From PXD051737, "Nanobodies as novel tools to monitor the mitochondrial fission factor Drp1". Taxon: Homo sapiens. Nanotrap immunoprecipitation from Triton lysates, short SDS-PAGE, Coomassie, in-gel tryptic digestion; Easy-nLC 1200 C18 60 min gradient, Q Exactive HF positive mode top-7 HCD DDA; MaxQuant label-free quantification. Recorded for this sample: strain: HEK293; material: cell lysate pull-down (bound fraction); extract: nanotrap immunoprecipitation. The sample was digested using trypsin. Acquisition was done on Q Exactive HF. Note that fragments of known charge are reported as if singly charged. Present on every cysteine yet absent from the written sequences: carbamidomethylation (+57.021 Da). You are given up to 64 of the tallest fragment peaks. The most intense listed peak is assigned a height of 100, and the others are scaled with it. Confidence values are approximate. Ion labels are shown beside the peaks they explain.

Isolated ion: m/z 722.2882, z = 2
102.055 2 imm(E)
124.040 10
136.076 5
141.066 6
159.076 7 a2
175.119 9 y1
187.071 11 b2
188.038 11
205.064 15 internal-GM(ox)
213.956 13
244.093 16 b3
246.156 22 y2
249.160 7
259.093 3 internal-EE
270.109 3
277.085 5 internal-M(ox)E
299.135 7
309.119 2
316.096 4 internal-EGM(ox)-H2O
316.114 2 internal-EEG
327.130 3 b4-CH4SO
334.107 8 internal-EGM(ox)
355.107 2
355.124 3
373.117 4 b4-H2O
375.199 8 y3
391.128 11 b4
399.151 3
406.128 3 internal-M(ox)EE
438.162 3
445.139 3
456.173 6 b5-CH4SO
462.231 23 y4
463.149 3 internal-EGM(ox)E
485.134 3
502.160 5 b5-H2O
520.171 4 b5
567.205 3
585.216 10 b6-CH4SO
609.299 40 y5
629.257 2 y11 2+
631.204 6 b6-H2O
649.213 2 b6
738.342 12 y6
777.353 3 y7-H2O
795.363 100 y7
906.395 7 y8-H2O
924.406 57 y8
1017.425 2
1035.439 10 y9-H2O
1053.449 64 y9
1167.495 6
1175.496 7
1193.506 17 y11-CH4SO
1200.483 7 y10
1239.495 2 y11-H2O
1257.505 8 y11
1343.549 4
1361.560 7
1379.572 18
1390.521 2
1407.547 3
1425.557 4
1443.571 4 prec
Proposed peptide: GEGM(ox)EEGEFSEAR, probability 99%
Precursor mass error: -0.1 ppm | Share of listed intensity explained: 79% | Bonds covered: 11 of 12 | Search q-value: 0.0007 | Precursor neutral mass: 1442.562 Da